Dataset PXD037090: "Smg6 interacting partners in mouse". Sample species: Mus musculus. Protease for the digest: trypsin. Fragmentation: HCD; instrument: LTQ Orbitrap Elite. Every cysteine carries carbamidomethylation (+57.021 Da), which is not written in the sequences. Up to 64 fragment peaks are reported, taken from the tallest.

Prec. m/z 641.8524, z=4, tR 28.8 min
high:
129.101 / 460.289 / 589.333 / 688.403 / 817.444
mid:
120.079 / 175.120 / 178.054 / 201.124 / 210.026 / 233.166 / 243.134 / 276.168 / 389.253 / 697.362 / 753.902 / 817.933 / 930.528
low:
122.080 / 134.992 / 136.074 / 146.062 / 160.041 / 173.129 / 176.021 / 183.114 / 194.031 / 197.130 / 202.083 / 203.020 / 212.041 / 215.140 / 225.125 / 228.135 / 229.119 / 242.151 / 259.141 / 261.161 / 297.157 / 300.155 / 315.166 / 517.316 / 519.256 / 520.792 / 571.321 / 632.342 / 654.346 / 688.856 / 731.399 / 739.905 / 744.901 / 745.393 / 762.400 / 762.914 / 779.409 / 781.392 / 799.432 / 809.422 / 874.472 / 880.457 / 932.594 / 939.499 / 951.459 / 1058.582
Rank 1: LFKQDFGDKINSLQLEVEALTR
How sure: confident
Formula: C115H186N30O36; Monoisotopic mass: 2563.3646 Da; Error: +6.2 ppm; Bonds covered: 15 of 21; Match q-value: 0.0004; Residues the ladder does not order: L1-F2, G7-D8, K9-S12, A19-L20
Fragment matches:
imm F	120.08
SL-CO internal	173.13
y1	175.12
SL-H2O internal	183.11
LT-H2O internal	197.13
SL internal	201.12
NS internal	202.08
LT internal	215.14
LE-H2O internal	225.13
IN internal	228.14
EV internal	229.12
a2	233.17
LQ internal	242.15
LE internal	243.13
y2-NH3	259.14
b2	261.16
y2	276.17
INS-H2O internal	297.16
VEA internal	300.16
INS internal	315.17
b3	389.25
y4	460.29
b4	517.32
FKQD internal	519.26
y9-H2O²⁺	520.79
y5-H2O	571.32
y5	589.33
b5	632.34
y6	688.40
b12²⁺	697.36
b13-H2O²⁺	744.90
b13-NH3²⁺	745.39
b13²⁺	753.90
b6	779.41
y7-H2O	799.43
b14-NH3²⁺	809.42
y7	817.44
b14²⁺	817.93
b15²⁺	874.47
y8	930.53
b8	951.46
y9	1058.58